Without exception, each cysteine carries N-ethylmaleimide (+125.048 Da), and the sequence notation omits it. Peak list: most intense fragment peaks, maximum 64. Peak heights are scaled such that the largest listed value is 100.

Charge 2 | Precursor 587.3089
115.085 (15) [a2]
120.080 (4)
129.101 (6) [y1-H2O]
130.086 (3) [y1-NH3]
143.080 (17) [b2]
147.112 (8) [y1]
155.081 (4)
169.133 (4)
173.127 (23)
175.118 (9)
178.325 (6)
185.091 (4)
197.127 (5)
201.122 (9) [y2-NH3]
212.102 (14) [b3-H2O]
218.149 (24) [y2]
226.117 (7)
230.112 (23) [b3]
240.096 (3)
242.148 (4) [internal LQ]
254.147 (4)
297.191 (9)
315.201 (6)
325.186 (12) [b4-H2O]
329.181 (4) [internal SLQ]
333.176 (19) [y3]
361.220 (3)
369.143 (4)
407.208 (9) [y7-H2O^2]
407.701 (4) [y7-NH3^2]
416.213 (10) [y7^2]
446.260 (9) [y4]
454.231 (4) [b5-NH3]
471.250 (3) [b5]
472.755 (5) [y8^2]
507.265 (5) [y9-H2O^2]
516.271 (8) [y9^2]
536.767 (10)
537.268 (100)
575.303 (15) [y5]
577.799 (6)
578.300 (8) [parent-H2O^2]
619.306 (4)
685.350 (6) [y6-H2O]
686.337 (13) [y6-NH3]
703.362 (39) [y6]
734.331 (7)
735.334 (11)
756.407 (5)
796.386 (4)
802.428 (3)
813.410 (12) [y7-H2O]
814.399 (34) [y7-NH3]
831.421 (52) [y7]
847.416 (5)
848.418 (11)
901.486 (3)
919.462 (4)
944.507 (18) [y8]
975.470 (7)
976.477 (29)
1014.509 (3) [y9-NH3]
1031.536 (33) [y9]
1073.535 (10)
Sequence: AASLQQEIDAK
Reliability: confident
PTMs: none | Order not fixed by the main ion series: none
Probably mixed in: VPGALDESVER/2 at m/z 586.30, with y1 175.118, b2 197.127, b3 254.147, y5 619.306, y6 734.331, y7 847.416, y9 975.470

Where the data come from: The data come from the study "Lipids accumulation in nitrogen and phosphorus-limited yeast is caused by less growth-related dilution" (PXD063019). The study's record names Yarrowia lipolytica and Rhodotorula toruloides. Conditions of this sample: strain: IFO0880; material: cells; method: label-free data-dependent acquisition, Orbitrap Fusion Lumos. The protease here was trypsin. Acquired with HCD fragmentation.